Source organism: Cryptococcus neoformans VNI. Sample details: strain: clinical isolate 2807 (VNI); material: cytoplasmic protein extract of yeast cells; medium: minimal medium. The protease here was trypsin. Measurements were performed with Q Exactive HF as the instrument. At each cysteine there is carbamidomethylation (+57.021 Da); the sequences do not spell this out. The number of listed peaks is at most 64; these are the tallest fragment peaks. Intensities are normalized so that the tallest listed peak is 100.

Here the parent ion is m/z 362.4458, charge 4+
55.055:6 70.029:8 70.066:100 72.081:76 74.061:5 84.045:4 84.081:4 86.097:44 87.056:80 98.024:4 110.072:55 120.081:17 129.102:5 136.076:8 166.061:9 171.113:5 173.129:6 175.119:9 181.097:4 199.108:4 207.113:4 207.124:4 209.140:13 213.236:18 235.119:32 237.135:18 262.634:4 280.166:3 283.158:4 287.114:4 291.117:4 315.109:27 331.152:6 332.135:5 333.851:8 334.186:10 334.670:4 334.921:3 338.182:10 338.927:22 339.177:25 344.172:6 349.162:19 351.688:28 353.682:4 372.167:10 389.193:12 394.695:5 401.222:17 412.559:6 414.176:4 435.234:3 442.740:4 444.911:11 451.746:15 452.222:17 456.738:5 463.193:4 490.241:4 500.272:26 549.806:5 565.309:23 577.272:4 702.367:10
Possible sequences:
1) NPHVPTVHLNYR	very high, 99%
PTMs: none; Calculated mass: 1445.7528 Da; Explained intensity: 74%; Stretches of unproven order: none
Ion assignments: y1 175.119, y2 338.182, y3 452.222, y4 565.309, y4 2+ 283.158, y5 702.367, y5 2+ 351.688, y6 2+ 401.222, y7 2+ 451.746, y8 2+ 500.272, y8 3+ 333.851, y9 2+ 549.806, y10 3+ 412.559, y11 3+ 444.911, b3 349.162, y7-H2O 2+ 442.740, b3-H2O 331.152, b3-NH3 332.135, a1 87.056, int. PT-CO 171.113, int. PT-H2O 181.097, int. PT 199.108, int. PH-CO 207.124, int. HV-CO 209.140, int. PH 235.119, int. HV 237.135, int. PHV 334.186, int. HVPT 435.234, imm. P 70.066, imm. V 72.081, imm. T 74.061, imm. L/I 86.097, imm. H 110.072, imm. Y 136.076